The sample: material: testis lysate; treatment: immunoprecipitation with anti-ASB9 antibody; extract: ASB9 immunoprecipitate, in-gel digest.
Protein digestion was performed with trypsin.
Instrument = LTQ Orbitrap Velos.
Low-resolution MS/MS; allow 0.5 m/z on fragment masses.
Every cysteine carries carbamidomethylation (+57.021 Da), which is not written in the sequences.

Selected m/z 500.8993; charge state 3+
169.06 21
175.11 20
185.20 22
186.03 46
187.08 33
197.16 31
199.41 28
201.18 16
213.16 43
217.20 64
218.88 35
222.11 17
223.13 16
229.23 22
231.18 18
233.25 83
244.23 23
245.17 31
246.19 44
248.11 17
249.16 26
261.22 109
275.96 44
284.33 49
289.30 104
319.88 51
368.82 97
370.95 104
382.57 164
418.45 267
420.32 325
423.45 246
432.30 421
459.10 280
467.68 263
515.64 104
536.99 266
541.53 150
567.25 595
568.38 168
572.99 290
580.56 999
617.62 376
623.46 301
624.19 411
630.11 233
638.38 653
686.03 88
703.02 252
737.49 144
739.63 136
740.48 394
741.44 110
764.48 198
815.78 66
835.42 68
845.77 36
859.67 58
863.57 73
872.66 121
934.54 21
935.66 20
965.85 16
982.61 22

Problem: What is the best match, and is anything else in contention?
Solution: ERNCGFVAFMNR
Chance of being right: 99%

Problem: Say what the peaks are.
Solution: 638.38 -> y5; 567.25 -> y4; 432.30 -> b7 2+; 420.32 -> y3; 467.68 -> b8 2+; 423.45 -> b7-H2O 2+; 764.48 -> b6; 568.38 -> y4 isotope; 382.57 -> b6 2+; 541.53 -> b9 2+; 737.49 -> y6; 289.30 -> y2; 863.57 -> b7; 319.88 -> y5 2+; 284.33 -> y4 2+; 934.54 -> b8; 175.11 -> y1

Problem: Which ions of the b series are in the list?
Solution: b6, b7, b8 and b9.

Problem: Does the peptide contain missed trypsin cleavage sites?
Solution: 1 in total, after R2.